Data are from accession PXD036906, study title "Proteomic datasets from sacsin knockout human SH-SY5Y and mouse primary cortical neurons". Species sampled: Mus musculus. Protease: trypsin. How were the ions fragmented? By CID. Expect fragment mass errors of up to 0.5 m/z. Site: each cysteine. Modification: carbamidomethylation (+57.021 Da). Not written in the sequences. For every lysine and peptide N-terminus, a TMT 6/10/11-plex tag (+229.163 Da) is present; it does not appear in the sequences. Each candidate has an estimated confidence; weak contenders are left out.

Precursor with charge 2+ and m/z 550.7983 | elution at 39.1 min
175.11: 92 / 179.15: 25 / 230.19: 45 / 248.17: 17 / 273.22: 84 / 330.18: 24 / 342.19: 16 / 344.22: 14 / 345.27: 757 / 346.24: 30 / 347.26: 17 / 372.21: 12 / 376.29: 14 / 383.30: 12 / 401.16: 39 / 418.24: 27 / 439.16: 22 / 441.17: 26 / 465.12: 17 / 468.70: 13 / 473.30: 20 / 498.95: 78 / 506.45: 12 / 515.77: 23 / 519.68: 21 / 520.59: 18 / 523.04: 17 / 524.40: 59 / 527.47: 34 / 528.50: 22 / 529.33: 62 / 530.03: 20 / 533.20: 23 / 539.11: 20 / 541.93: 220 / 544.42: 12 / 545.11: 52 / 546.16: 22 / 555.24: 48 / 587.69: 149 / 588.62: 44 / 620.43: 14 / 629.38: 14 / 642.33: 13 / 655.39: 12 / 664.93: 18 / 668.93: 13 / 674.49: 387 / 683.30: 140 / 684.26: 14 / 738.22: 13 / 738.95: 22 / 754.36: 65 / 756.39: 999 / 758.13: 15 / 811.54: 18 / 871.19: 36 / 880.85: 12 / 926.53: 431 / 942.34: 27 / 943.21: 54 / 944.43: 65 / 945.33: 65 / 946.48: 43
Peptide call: DPLQAGDR
Posterior probability: 0.99
Monoisotopic mass: 1099.5825 Da; Intensity explained: 63%; Cleavages seen: 5 of 7; Protein's organism: Mus musculus; Observed mass: 1099.582 Da; Order not fixed by the main ion series: P2-L3, G6-D7
Ions assigned:
175.11: 92 = y1 / 179.15: 25 = n/a / 230.19: 45 = n/a / 248.17: 17 = n/a / 273.22: 84 = y2-NH3 / 330.18: 24 = n/a / 342.19: 16 = n/a / 344.22: 14 = n/a / 345.27: 757 = b1 / 346.24: 30 = n/a / 347.26: 17 = n/a / 372.21: 12 = n/a / 376.29: 14 = n/a / 383.30: 12 = n/a / 401.16: 39 = y4-NH3 / 418.24: 27 = y4 / 439.16: 22 = n/a / 441.17: 26 = n/a / 465.12: 17 = n/a / 468.70: 13 = n/a / 473.30: 20 = n/a / 498.95: 78 = n/a / 506.45: 12 = n/a / 515.77: 23 = n/a / 519.68: 21 = n/a / 520.59: 18 = n/a / 523.04: 17 = n/a / 524.40: 59 = n/a / 527.47: 34 = a3 / 528.50: 22 = n/a / 529.33: 62 = y5-NH3 / 530.03: 20 = n/a / 533.20: 23 = n/a / 539.11: 20 = n/a / 541.93: 220 = parent-H2O++ / 544.42: 12 = n/a / 545.11: 52 = n/a / 546.16: 22 = n/a / 555.24: 48 = b3 / 587.69: 149 = n/a / 588.62: 44 = n/a / 620.43: 14 = n/a / 629.38: 14 = n/a / 642.33: 13 = n/a / 655.39: 12 = n/a / 664.93: 18 = n/a / 668.93: 13 = n/a / 674.49: 387 = n/a / 683.30: 140 = b4 / 684.26: 14 = b4 M+1 / 738.22: 13 = n/a / 738.95: 22 = n/a / 754.36: 65 = b5 / 756.39: 999 = y7 / 758.13: 15 = n/a / 811.54: 18 = n/a / 871.19: 36 = n/a / 880.85: 12 = n/a / 926.53: 431 = b7 / 942.34: 27 = n/a / 943.21: 54 = n/a / 944.43: 65 = n/a / 945.33: 65 = n/a / 946.48: 43 = n/a